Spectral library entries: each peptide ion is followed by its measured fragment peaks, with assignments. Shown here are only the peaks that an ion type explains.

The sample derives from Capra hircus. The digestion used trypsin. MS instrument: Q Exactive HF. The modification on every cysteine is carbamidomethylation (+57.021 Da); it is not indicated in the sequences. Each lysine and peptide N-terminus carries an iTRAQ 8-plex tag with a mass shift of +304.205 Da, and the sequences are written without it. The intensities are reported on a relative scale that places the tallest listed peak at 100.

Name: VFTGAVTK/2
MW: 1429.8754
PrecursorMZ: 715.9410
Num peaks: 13
305.21 44 whole tag
376.28 17 a1
404.28 100 b1
451.31 34 y1
523.35 7 a2
551.35 22 b2
552.36 35 y2
709.40 12 b4
752.46 10 a5
779.50 9 y5
780.46 23 b5
879.51 8 b6
880.53 26 y6
Assignment confidence: confident

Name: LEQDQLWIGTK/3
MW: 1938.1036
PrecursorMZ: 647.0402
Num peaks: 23
101.07 11 immonium Q
102.05 8 immonium E
159.09 100 immonium W
244.09 8 internal QD
272.18 11 internal LW-CO
296.19 4 y3-H2O 2+
300.17 3 internal LW
390.30 4 a1
418.29 33 b1
451.32 30 y1
519.34 4 a2
547.34 30 b2
552.36 8 y2
591.37 7 y3-H2O
609.39 41 y3
675.39 12 b3
722.47 12 y4
790.42 35 b4
890.49 8 a5
908.55 4 y5
918.48 46 b5
1003.57 7 a6
1031.56 24 b6
Assignment confidence: confident